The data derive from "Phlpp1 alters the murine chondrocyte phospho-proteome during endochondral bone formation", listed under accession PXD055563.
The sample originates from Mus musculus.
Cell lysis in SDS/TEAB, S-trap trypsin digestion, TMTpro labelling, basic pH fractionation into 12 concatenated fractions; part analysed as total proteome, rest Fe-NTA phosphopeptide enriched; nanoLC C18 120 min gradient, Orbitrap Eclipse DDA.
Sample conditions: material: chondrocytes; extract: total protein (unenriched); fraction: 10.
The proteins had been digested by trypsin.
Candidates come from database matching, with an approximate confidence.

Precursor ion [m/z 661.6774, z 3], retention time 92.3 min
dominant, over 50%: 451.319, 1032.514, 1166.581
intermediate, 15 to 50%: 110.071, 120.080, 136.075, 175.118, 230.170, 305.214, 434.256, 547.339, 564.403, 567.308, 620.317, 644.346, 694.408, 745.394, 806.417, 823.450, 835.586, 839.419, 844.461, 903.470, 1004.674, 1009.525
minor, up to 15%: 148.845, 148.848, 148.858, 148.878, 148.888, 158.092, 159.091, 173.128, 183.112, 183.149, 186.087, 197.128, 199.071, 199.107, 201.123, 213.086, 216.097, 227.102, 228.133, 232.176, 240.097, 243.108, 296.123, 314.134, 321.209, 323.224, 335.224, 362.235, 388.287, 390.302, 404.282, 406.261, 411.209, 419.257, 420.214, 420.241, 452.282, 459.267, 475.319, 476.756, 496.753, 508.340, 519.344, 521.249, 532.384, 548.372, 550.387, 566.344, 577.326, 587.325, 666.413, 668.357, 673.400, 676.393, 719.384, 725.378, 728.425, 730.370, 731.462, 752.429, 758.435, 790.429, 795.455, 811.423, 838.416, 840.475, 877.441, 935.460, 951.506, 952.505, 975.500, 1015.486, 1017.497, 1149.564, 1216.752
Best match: [+304.2071]-EIFEQPESVVNTMR
Reliability: almost certain
Not ruled out: n/a
Calculated monoisotopic mass: 1982.0104 Da
Bond coverage: 11 of 13
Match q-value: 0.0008
Peak annotations: immonium F (120.080), y1-NH3 (158.092), y1 (175.118), internal PES-H2O (296.123), cleaved tag (305.214), internal PES (314.134), a1 (406.261), b1 (434.256), a2 (519.344), y4 (521.249), b2 (547.339), y5 (620.317), a3 (666.413), b3-H2O (676.393), b3 (694.408), y6 (719.384), a4 (795.455), y7 (806.417), b4 (823.450), y8 (935.460), b5 (951.506), b5 iso1 (952.505), y9-NH3 (1015.486), y9 (1032.514)